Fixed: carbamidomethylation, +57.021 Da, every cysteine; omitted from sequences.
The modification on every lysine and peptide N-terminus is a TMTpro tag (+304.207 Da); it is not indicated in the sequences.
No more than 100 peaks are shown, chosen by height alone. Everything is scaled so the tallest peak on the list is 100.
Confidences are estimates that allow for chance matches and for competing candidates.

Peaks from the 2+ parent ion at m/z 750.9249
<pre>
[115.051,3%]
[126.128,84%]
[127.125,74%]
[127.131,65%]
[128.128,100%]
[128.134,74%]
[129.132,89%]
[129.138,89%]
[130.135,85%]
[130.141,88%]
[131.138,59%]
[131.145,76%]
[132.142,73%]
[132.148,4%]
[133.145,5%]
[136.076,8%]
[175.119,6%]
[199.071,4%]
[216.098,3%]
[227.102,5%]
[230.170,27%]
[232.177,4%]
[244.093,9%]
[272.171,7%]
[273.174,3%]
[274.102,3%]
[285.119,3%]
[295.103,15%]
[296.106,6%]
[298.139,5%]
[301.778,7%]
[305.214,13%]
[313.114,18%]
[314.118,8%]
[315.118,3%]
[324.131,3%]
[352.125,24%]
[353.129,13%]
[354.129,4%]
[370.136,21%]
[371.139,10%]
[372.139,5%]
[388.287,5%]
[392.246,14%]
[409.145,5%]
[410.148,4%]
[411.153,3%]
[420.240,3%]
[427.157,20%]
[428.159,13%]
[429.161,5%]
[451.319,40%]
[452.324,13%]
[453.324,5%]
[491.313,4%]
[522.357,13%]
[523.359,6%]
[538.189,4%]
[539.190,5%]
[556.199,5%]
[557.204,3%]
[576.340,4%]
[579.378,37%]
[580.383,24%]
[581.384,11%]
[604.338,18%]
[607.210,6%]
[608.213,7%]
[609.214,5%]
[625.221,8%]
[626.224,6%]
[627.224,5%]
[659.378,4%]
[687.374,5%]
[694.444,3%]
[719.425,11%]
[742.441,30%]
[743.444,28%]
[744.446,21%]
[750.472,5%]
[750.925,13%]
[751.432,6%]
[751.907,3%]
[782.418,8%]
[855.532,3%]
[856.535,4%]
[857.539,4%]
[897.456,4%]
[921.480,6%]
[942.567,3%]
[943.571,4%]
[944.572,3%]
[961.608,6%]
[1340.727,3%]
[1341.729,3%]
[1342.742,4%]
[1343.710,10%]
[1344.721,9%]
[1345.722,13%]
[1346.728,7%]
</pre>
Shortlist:
  SVLDSDEK (prob. 0.99)
Mods: only the fixed ones
Calculated monoisotopic mass: 1499.8328 Da
Precursor mass error: +1.6 ppm
Cleavages seen: 6 of 7
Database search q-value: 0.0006
Protein: (thale cress) hypothetical protein (At5g07900, A0A178URH7)
Observed mass: 1499.835 Da
Fragment annotation: 126.128 -> reporter | 127.125 -> reporter | 127.131 -> reporter | 128.128 -> reporter | 128.134 -> reporter | 129.132 -> reporter | 129.138 -> reporter | 130.135 -> reporter | 130.141 -> reporter | 131.138 -> reporter | 131.145 -> reporter | 132.142 -> reporter | 132.148 -> reporter | 133.145 -> reporter | 305.214 -> intact tag | 392.246 -> b1 | 451.319 -> y1 | 452.324 -> y1 iso1 | 453.324 -> y1 iso2 | 491.313 -> b2 | 719.425 -> b4 | 750.925 -> prec 2+ | 751.432 -> prec 2+ iso1 | 782.418 -> y4 | 897.456 -> y5 | 921.480 -> b6

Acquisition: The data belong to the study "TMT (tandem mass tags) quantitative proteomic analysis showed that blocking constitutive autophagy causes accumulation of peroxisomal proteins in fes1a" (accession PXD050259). The sample was prepared from Arabidopsis thaliana. Sample details: material: seedlings; medium: MS solid medium. Peptides were produced with trypsin as the protease. Note that the data were acquired on Q Exactive HF with HCD fragmentation.